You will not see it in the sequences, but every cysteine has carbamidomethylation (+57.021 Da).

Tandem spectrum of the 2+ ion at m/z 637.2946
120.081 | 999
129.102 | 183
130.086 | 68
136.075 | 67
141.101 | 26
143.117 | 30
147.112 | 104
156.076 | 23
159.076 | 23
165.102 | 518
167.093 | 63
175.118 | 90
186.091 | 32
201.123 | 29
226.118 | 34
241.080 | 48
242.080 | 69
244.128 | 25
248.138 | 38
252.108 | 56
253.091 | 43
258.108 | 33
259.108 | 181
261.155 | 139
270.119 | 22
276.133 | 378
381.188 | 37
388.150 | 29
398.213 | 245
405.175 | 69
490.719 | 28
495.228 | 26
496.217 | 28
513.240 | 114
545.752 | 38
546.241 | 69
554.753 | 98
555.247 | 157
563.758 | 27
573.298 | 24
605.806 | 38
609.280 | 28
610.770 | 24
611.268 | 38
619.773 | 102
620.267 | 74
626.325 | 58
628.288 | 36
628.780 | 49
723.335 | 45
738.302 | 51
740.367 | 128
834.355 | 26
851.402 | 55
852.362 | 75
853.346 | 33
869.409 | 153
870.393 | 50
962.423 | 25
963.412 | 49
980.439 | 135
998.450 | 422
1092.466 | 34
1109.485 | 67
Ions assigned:
imm. F 120.08
y(1)-H2O 129.10
y(1)-NH3 130.09
y(1) 147.11
y(2)-NH3 244.13
a(2) 248.14
HN internal 252.11
DH internal 253.09
QE internal 258.11
b(2)-NH3 259.11
y(2) 261.16
b(2) 276.13
y(3)-NH3 381.19
b(3)-NH3 388.15
y(3) 398.21
b(3) 405.18
y(8)-H2O 2+ 490.72
y(4)-H2O 495.23
y(4)-NH3 496.22
y(4) 513.24
y(9)-H2O 2+ 554.75
y(9)-NH3 2+ 555.25
y(9) 2+ 563.76
y(5) 626.33
parent-H2O 2+ 628.29
parent-NH3 2+ 628.78
y(6)-NH3 723.34
y(6) 740.37
y(7)-H2O 851.40
y(7) 869.41
y(8)-H2O 980.44
y(8) 998.45
First choice: FQEENLDHNK
Certainty: 0.99
Other candidates: none in contention
Elemental formula: C54H80N16O20; Precursor error: +0.9 ppm; Bonds covered: 9 of 9; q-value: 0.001; Order not fixed by the main ion series: none

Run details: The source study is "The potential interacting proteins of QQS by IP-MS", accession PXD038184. The sample was prepared from Arabidopsis thaliana. The proteins were cleaved with trypsin. Acquired on LTQ with HCD.